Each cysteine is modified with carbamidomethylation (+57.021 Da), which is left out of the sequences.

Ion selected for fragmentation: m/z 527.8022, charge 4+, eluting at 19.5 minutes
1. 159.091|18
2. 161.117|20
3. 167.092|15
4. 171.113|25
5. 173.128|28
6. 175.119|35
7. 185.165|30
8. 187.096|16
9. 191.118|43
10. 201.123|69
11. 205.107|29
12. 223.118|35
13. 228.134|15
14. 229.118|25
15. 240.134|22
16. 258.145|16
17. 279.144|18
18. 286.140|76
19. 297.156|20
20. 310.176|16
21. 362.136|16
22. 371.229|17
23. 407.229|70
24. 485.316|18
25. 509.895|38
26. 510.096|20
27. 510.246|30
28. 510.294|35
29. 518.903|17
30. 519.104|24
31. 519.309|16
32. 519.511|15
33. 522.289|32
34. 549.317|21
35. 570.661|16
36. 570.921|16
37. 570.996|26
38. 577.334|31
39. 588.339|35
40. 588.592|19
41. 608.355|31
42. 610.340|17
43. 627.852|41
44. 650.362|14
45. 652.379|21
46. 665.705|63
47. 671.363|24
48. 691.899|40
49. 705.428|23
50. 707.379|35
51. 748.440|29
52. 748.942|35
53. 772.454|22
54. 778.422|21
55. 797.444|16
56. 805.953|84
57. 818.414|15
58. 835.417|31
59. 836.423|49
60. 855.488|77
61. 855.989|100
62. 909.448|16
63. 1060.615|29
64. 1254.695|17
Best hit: IGDIVDIKGHGAVQKGLPYK - firm
Modified residues: none | Calculated monoisotopic mass: 2107.1790 Da | Precursor error: +0.3 ppm | Explained intensity: 45% | Bond coverage: 13 of 19 | Source protein: Large ribosomal subunit protein eL21 (RpL21, Q9V9M7) | Residues: 36-55 | Precursor neutral mass: 2107.180 Da | Residues the ladder does not order: G9-H10, G11-Q14, G16-L17, Y19-K20
Identified fragments:
1. 159.091|18 "?"
2. 161.117|20 "?"
3. 167.092|15 "?"
4. 171.113|25 "b2"
5. 173.128|28 "?"
6. 175.119|35 "?"
7. 185.165|30 "?"
8. 187.096|16 "?"
9. 191.118|43 "?"
10. 201.123|69 "?"
11. 205.107|29 "?"
12. 223.118|35 "?"
13. 228.134|15 "int GAV"
14. 229.118|25 "?"
15. 240.134|22 "?"
16. 258.145|16 "a3"
17. 279.144|18 "?"
18. 286.140|76 "b3"
19. 297.156|20 "?"
20. 310.176|16 "y2"
21. 362.136|16 "?"
22. 371.229|17 "?"
23. 407.229|70 "y3"
24. 485.316|18 "?"
25. 509.895|38 "?"
26. 510.096|20 "?"
27. 510.246|30 "?"
28. 510.294|35 "?"
29. 518.903|17 "?"
30. 519.104|24 "?"
31. 519.309|16 "?"
32. 519.511|15 "?"
33. 522.289|32 "?"
34. 549.317|21 "?"
35. 570.661|16 "y16³⁺"
36. 570.921|16 "?"
37. 570.996|26 "y16³⁺ M+1"
38. 577.334|31 "y5"
39. 588.339|35 "?"
40. 588.592|19 "?"
41. 608.355|31 "y17³⁺"
42. 610.340|17 "?"
43. 627.852|41 "y12²⁺"
44. 650.362|14 "?"
45. 652.379|21 "?"
46. 665.705|63 "y19³⁺"
47. 671.363|24 "?"
48. 691.899|40 "y13²⁺"
49. 705.428|23 "y6"
50. 707.379|35 "?"
51. 748.440|29 "y14²⁺"
52. 748.942|35 "y14²⁺ M+1"
53. 772.454|22 "?"
54. 778.422|21 "?"
55. 797.444|16 "y15-NH3²⁺"
56. 805.953|84 "y15²⁺"
57. 818.414|15 "?"
58. 835.417|31 "?"
59. 836.423|49 "?"
60. 855.488|77 "y16²⁺"
61. 855.989|100 "y16²⁺ M+1"
62. 909.448|16 "?"
63. 1060.615|29 "y10"
64. 1254.695|17 "y12"

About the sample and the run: Organism(s): Drosophila melanogaster. TurboID proximity labeling in Drosophila ovaries was used to map the proximal proteome of the piRNA biogenesis endoribonuclease Zucchini (Zuc). Biotinylated peptides from ovaries expressing Zuc-TurboID were compared with a control TurboID construct, here a nuclear export signal (NES) TurboID. Sample conditions: material: ovary; genotype: transgenic Zucchini-TurboID; treatment: bait: Zucchini-TurboID; extract: streptavidin-enriched biotinylated peptides. Protease used: trypsin. Instrument = Orbitrap Eclipse; fragmentation = HCD.